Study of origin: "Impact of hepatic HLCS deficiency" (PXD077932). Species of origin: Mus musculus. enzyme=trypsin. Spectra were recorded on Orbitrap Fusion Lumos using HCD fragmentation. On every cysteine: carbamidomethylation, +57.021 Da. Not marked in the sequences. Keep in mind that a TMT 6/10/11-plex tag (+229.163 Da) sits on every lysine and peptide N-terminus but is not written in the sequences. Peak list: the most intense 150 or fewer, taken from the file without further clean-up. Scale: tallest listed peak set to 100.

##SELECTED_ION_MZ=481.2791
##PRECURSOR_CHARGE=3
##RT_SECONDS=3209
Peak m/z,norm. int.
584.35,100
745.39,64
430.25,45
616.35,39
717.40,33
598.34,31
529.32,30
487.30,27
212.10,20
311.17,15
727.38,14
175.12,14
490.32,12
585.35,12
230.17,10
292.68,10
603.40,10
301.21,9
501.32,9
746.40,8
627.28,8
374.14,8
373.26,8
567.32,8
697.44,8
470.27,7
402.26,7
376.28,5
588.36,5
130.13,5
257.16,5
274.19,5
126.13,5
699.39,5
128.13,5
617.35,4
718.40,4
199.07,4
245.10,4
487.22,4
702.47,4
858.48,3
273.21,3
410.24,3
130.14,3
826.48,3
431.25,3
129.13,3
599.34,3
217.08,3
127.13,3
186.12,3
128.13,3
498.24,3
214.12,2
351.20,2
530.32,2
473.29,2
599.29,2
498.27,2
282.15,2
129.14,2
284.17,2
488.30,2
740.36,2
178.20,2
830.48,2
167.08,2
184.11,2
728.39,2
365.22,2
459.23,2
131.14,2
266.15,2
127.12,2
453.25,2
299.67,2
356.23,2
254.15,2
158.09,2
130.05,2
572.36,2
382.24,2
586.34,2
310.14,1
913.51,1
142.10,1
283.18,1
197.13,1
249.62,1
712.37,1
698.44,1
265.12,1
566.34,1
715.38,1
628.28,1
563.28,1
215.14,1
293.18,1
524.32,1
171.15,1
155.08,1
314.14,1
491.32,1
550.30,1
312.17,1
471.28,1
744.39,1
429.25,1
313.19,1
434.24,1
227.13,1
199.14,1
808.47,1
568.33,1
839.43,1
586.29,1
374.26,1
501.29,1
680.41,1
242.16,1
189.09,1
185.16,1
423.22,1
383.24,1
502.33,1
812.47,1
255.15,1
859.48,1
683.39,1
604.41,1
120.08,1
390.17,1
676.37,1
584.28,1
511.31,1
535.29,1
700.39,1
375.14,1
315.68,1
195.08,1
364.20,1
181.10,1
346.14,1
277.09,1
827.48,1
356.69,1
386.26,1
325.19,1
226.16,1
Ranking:
1. AEVSELPNVVR (99%)
Formula: C60[13C]4H109N16[15N]O20; Calculated monoisotopic mass: 1440.8139 Da; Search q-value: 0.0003; Source protein: Glycine--tRNA ligase (Gars1, Q9CZD3); Location: 687-697; Order not shown by the fragments: none
Identified fragments: 126.13 -> tag reporter, 127.12 -> tag reporter, 127.13 -> tag reporter, 128.13 -> tag reporter, 128.13 -> tag reporter, 129.13 -> tag reporter, 129.14 -> tag reporter, 130.13 -> tag reporter, 130.14 -> tag reporter, 131.14 -> tag reporter, 158.09 -> y1-NH3, 171.15 -> int. VV-CO, 175.12 -> y1, 184.11 -> int. PN-CO, 186.12 -> int. NV-CO, 189.09 -> int. SE-CO, 199.07 -> int. SE-H2O, 199.14 -> int. VV, 212.10 -> int. PN, 214.12 -> int. NV, 217.08 -> int. SE, 230.17 -> tag ion, 257.16 -> y2-NH3, 273.21 -> a1, 274.19 -> y2, 284.17 -> y5-NH3++, 292.68 -> y5++, 293.18 -> y5++ isotope, 301.21 -> b1, 311.17 -> int. PNV, 312.17 -> int. PNV isotope, 313.19 -> int. NVV, 325.19 -> int. LPN, 356.23 -> y3-NH3, 373.26 -> y3, 374.26 -> y3 isotope, 402.26 -> a2, 410.24 -> int. PNVV, 430.25 -> b2, 431.25 -> b2 isotope, 470.27 -> y4-NH3, 471.28 -> y4-NH3 isotope, 487.30 -> y4, 488.30 -> y4 isotope, 501.32 -> a3, 502.33 -> a3 isotope, 511.31 -> b3-H2O, 529.32 -> b3, 530.32 -> b3 isotope, 567.32 -> y5-NH3, 568.33 -> y5-NH3 isotope, 584.35 -> y5, 585.35 -> y5 isotope, 588.36 -> a4, 598.34 -> b4-H2O, 599.34 -> b4-H2O isotope, 616.35 -> b4, 617.35 -> b4 isotope, 680.41 -> y6-NH3, 697.44 -> y6, 698.44 -> y6 isotope, 717.40 -> a5, 718.40 -> a5 isotope, 727.38 -> b5-H2O, 728.39 -> b5-H2O isotope, 745.39 -> b5, 746.40 -> b5 isotope, 808.47 -> y7-H2O, 826.48 -> y7, 827.48 -> y7 isotope, 830.48 -> a6, 858.48 -> b6, 859.48 -> b6 isotope, 913.51 -> y8